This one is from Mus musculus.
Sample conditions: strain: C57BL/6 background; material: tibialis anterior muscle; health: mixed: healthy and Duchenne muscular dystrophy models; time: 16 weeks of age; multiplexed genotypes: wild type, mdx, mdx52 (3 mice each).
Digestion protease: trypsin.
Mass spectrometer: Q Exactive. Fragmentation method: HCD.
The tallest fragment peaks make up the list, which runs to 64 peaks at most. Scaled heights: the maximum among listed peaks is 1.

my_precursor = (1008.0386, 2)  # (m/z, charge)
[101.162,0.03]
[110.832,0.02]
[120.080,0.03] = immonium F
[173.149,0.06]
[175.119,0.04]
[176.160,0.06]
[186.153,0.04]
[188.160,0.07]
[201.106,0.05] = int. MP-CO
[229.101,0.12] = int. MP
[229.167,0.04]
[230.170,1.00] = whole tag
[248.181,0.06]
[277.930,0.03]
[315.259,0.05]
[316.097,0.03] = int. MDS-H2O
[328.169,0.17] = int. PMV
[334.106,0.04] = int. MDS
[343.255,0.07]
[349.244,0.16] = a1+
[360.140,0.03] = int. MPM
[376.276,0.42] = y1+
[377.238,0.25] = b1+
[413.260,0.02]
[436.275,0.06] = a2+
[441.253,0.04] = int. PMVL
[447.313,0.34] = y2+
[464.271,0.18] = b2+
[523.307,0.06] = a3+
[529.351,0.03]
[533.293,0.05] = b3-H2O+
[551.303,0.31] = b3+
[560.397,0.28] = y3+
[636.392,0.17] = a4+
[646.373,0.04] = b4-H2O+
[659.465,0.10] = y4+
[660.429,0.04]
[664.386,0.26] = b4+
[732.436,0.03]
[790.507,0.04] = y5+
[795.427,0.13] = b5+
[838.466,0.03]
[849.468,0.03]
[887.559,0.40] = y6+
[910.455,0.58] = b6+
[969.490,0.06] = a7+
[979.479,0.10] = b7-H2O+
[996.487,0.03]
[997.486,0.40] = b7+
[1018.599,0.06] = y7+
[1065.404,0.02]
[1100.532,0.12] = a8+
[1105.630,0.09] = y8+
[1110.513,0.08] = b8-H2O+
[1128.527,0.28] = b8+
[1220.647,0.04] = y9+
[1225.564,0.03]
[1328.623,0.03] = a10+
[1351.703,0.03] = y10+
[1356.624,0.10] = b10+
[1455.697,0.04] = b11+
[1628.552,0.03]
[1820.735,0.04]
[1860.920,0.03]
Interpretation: [TMT6plex]-FSSLMDSMPMVLAK[TMT6plex], 0.99
Formula: C84[13C]8H153N17[15N]2O24S3
Calculated monoisotopic mass: 2014.0707 Da
Intensity explained: 88%
Backbone bonds with an ion: 13 of 13
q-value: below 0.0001
Organism: Mus musculus
Order not fixed by the main ion series: none